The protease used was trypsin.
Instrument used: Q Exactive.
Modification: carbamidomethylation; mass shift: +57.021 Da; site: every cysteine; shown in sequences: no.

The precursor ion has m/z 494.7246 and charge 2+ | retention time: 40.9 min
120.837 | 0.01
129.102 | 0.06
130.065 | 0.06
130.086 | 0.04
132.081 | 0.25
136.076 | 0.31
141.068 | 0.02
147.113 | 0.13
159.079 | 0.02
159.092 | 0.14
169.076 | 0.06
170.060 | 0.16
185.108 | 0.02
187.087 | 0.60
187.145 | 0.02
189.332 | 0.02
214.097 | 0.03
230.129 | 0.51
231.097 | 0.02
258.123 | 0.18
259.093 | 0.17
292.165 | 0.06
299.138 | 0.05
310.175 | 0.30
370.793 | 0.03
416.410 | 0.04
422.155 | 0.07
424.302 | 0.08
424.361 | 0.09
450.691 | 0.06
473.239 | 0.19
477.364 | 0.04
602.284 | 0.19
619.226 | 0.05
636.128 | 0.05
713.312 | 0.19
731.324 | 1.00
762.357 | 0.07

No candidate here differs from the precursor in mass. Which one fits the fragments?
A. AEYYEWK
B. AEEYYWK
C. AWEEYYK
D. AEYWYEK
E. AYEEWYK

Final answer: C, AWEEYYK.

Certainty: confident
Annotated peaks:
  147.113 y1+
  310.175 y2+
  473.239 y3+
  602.284 y4+
  731.324 y5+
  258.123 b2+
  129.102 y1-H2O+
  130.086 y1-NH3+
  292.165 y2-H2O+
  713.312 y5-H2O+
  450.691 y6-NH3++
  230.129 a2+
  231.097 internal EE-CO
  259.093 internal EE
  422.155 internal EEY
  136.076 Imm-Y
  159.092 Imm-W